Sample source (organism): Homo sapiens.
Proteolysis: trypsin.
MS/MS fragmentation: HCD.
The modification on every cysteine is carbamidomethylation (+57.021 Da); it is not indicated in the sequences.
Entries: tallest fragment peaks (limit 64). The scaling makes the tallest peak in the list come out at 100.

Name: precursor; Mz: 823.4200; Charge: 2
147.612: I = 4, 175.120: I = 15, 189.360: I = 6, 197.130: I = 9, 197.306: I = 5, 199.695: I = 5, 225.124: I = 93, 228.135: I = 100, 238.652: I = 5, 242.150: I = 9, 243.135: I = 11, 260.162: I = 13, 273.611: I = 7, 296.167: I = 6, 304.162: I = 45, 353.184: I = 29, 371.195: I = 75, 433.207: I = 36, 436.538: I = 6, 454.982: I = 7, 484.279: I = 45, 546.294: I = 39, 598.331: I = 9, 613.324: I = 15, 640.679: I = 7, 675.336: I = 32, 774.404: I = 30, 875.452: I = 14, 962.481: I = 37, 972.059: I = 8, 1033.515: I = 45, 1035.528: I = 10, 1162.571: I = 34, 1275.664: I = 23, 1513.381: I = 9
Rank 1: (+42.01)-TVQIEASTVEIEER (high, 99%)
PTMs: acetylation on the N-terminus; Molecular formula: C69H116N18O28; Monoisotopic mass: 1644.8206 Da; Bond coverage: 12 of 13; Organism: Homo sapiens; Neutral mass: 1644.825 Da; Order taken from the database: T1-V2
Labelled peaks:
- 228.135: VQ internal
- 225.124: b(2)-H2O
- 371.195: b(3)
- 1033.515: y(9)
- 304.162: y(2)
- 484.279: b(4)
- 546.294: y(4)
- 962.481: y(8)
- 433.207: y(3)
- 1162.571: y(10)
- 675.336: y(5)
- 774.404: y(6)
- 353.184: b(3)-H2O
- 1275.664: y(11)
- 175.120: y(1)
- 613.324: b(5)
- 875.452: y(7)
- 243.135: b(2)
- 242.150: QI internal